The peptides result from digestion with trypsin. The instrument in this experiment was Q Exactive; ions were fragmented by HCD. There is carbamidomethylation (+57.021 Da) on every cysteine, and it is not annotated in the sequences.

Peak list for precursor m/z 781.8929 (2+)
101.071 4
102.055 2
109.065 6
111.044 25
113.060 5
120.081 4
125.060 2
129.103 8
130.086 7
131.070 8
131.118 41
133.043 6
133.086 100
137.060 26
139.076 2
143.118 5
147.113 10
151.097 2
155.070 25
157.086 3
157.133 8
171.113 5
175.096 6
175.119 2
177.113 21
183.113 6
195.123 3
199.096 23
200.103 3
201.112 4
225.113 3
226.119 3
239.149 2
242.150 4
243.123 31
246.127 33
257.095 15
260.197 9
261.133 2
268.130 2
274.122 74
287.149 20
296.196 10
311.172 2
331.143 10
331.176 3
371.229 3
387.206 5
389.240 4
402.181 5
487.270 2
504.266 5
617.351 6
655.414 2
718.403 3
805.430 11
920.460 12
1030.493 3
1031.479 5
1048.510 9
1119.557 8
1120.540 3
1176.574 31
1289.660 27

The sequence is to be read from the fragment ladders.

Neutral mass 1561.771 Da (precursor m/z 781.8929, 2+).

Beginning at water plus a proton (19.018), read the y ions from the C-terminus:
y1 147.113: +128.095 = K
y2 260.197: +113.084 = L/I
y3 389.240: +129.043 = E
y4 504.266: +115.026 = D
y5 617.351: +113.085 = L/I
y6 718.403: +101.052 = T
y7 805.430: +87.027 = S
y8 920.460: +115.030 = D
y9 1048.510: +128.050 = Q
y10 1119.557: +71.047 = A
y11 1176.574: +57.017 = G
y12 1289.660: +113.086 = L/I
End of the y ladder to MH+: 273.12 = maybe C(+57.02) + L/I, or S + W; order not shown

b series from the N-terminal end, starting value H+ (1.007):
b2 274.122: +273.115 = maybe C(+57.02) + L/I, or S + W; order not shown
b3 387.206: +113.084 = L/I

Reading, N- to C-terminus: [273.115 Da]LGAQDSTLDELK (unresolved stretches are given as masses). I and L are not distinguished.

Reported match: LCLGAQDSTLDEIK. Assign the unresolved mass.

LC(+57.02) weighs 273.115, for the gap of 273.115.
Total: 1561.766 Da calculated, 1561.771 Da from the precursor.

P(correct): 0.99
Peak identities: Q immonium (101.07), E immonium (102.06), y1-H2O (129.10), y1-NH3 (130.09), C(cam) immonium (133.04), y1 (147.11), int LGA (242.15), a2 (246.13), y2 (260.20), b2 (274.12), int CLG (331.14), y3-H2O (371.23), b3 (387.21), y3 (389.24), int CLGA (402.18), y4 (504.27), y5 (617.35), y6 (718.40), y7 (805.43), y8 (920.46), y9 (1048.51), y10 (1119.56), y11 (1176.57), y12 (1289.66)